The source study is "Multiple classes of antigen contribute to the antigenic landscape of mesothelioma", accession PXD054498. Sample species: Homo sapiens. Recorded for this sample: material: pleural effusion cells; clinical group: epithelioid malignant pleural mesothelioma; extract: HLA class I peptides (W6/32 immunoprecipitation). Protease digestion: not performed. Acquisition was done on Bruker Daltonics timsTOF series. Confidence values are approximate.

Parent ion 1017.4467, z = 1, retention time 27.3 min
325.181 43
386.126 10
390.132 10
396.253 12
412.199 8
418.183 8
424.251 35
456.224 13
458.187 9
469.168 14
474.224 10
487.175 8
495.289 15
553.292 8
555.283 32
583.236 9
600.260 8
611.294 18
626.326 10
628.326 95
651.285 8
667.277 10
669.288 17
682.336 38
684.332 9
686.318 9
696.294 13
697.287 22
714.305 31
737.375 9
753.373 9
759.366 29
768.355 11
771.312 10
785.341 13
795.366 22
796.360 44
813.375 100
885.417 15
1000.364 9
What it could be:
#1 EEMPLNVAD 99%
Theoretical neutral mass: 1016.4485 Da; Intensity explained: 67%; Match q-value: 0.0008; Precursor neutral mass: 1016.439 Da; Order not shown by the fragments: A8-D9
Peak labels: b7 813.375, y6 628.326, b7-NH3 796.360, int. PLN 325.181, int. PLNV 424.251, b6 714.305, y7 759.366, b7-H2O 795.366, b6-NH3 697.287, y6-NH3 611.294, int. PLNVA 495.289, b4-H2O 469.168, int. MPLN 456.224, b6-H2O 696.294, b3 390.132, a6 686.318, b4 487.175, y4 418.183, b5 600.260